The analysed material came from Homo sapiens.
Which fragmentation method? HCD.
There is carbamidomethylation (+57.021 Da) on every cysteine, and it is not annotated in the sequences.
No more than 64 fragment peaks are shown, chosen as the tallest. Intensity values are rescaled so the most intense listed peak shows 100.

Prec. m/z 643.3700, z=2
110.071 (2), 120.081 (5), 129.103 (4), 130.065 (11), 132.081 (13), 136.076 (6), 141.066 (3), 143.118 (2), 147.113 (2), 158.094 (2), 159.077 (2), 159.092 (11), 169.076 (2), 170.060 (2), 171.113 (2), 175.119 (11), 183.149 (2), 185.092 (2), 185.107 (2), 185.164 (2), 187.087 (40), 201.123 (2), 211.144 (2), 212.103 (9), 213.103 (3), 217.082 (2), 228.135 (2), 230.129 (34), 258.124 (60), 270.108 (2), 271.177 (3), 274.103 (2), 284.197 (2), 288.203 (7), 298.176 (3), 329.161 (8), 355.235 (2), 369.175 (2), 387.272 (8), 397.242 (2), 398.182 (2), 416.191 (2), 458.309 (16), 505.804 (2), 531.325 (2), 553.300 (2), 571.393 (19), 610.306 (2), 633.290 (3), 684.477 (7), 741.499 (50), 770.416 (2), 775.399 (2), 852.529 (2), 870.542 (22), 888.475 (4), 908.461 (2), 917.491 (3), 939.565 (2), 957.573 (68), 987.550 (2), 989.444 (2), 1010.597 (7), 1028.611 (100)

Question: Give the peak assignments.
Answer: y1 at 175.119, y2 at 288.203, y3 at 387.272, y4 at 458.309, y5 at 571.393, y6 at 684.477, y7 at 741.499, y8 at 870.542, y9 at 957.573, y10 at 1028.611, b2 at 258.124, b3 at 329.161, b4 at 416.191, y1-NH3 at 158.094, y2-NH3 at 271.177, y8-H2O at 852.529, y9-H2O at 939.565, y10-H2O at 1010.597, y10-H2O 2+ at 505.804, b4-H2O at 398.182, a2 at 230.129, int(AS-H2O) at 141.066, int(GL-CO) at 143.118, int(AS) at 159.077, int(GL) at 171.113, int(SE) at 217.082, int(SEG) at 274.103, int(GLL) at 284.197, int(GLLA) at 355.235, imm W at 159.092

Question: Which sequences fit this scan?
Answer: AWASEGLLAVLR
P(correct): 99%

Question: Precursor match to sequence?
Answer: The mass error is +5.0 ppm, as the calculated m/z is 643.3668.

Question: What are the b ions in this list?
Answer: b2, b3 and b4.